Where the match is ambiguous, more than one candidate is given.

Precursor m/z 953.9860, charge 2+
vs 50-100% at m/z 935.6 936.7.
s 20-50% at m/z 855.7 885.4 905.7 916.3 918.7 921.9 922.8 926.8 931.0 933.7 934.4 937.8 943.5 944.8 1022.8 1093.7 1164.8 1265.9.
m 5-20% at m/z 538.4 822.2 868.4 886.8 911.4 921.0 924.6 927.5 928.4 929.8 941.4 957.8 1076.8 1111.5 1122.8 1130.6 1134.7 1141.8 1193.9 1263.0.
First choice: ANNAATVTAAPAQPSPPSNK
Certainty: 90%
Modified residues: none
Calculated monoisotopic mass: 1905.9545 Da
Mass error: +1.6 ppm
Bond coverage: 5 of 19
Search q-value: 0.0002
Protein: non-specific serine/threonine protein kinase (CPK17-2_2, D8S806)
Taxon: Selaginella moellendorffii
Neutral mass: 1905.957 Da
Order not shown by the fragments: N2-V7, P11-K20
Ion assignments:
* 885.4 = b10
* 918.7 = y19^2
* 944.8 = precursor-18^2
* 1022.8 = y10
* 1093.7 = y11
* 1164.8 = y12
* 1265.9 = y13

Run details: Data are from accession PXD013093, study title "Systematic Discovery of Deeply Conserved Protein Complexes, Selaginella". The material is from Selaginella moellendorffii. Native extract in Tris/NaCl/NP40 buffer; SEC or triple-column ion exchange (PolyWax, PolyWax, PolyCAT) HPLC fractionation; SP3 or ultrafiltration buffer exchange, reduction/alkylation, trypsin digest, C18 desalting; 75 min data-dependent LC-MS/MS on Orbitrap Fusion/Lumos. Peptides were generated by digestion with trypsin. Instrument used: Orbitrap Fusion Lumos. Fragment masses are of low resolution, good to about 0.5 m/z.